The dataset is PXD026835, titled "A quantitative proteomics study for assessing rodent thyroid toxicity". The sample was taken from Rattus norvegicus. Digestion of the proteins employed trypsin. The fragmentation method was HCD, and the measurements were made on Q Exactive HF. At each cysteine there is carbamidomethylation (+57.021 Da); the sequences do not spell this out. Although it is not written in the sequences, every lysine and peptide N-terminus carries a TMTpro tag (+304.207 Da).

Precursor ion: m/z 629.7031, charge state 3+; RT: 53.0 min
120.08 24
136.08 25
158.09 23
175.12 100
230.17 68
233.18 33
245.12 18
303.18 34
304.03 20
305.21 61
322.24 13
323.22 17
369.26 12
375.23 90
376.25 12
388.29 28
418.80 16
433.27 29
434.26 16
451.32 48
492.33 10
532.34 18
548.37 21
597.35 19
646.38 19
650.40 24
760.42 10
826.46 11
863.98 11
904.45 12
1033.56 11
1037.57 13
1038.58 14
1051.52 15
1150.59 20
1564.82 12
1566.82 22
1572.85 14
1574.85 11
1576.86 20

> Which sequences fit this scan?
KVFSQQADLSR (confident, 99%)

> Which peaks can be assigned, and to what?
120.08 → immonium F
158.09 → y1-17
175.12 → y1
245.12 → y2-17
305.21 → tag ion
369.26 → b1^2
375.23 → y3
418.80 → b2^2
492.33 → b3^2
904.45 → y8
1051.52 → y9
1150.59 → y10

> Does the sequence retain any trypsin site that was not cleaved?
The count is 1, after K1.

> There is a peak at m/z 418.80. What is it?
The peak at m/z 418.80 belongs to b2^2, i.e. the first 2 residues (KV), charge 2+.

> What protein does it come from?
Serine protease inhibitor 2.1 (P09005), residues 132 to 142 (other genes whose proteins hold it: 1).

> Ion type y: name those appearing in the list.
y1, y3, y8, y9 and y10.